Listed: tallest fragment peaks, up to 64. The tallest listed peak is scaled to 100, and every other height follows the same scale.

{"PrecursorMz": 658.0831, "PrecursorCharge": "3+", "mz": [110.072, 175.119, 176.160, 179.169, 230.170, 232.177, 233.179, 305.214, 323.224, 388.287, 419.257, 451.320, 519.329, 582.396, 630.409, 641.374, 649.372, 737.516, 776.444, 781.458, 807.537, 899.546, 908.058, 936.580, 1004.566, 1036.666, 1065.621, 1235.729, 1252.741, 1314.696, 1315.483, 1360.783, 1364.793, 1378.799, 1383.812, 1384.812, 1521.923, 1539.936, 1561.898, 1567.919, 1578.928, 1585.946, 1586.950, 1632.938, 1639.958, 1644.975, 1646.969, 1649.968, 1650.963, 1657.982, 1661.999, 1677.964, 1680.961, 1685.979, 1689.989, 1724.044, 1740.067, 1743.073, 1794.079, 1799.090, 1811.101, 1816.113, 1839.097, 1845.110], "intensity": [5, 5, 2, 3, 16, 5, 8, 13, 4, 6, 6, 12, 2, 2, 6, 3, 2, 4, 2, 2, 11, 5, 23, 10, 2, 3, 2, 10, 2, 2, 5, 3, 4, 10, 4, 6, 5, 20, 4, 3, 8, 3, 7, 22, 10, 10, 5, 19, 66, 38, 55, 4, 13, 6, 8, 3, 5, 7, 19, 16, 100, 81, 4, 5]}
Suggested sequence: [+304.2071]-K[+304.2071]GIEESLRK[+304.2071]
Conf.: 90%
Elemental formula: C69[13C]21H157N17[15N]6O24
Precursor error: -1.2 ppm
Share of listed intensity explained: 10%
Measured neutral mass: 1971.227 Da
Matched peaks:
305.214 cleaved tag
451.320 y1
737.516 b1
807.537 y4
936.580 y5
1036.666 b4
1065.621 y6
1235.729 y8
1252.741 b6
1521.923 b8

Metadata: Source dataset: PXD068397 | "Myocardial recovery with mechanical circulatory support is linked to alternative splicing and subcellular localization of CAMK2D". The sample originates from Homo sapiens. Cleaved with trypsin. Analysis was carried out on Q Exactive HF-X. The software merged each recognised isotope cluster into one peak at charge 1.